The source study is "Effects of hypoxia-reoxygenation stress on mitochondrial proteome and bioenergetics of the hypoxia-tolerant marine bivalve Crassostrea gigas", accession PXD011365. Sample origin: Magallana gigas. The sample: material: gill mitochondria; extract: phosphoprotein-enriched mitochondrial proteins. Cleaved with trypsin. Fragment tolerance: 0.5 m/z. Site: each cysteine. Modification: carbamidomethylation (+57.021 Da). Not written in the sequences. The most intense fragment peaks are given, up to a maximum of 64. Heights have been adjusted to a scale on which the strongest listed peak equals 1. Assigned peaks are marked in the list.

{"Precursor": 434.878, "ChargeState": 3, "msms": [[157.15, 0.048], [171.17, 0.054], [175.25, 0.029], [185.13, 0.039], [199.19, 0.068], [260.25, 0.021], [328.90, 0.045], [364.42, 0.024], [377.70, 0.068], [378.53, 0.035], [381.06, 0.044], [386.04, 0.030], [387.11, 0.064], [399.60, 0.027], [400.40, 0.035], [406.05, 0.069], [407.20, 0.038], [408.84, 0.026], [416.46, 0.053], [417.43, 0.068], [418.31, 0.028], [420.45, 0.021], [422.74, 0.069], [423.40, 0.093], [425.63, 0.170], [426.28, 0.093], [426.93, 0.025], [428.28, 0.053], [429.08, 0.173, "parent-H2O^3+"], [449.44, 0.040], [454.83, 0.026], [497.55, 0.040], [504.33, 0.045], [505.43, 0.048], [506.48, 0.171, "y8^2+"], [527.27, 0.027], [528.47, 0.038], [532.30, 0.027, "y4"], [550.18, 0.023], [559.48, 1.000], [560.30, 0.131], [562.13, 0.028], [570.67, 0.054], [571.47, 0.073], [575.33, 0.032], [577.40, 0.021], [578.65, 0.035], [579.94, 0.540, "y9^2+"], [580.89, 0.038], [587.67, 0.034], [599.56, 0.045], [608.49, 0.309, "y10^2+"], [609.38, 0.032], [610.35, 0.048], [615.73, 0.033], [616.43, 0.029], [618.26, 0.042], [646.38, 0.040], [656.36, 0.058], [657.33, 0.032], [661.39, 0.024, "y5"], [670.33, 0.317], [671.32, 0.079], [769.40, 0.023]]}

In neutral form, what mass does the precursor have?
1301.612 Da, i.e. (m/z − 1.00728) × 3.

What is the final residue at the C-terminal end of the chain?
K (lysine).

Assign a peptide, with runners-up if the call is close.
SGFNHVEHTFK
Probability correct: 99%

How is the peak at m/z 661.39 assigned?
m/z 661.39 is assigned as y5, that is, the last 5 residues (EHTFK), charge 1+.

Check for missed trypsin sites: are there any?
The peptide contains none.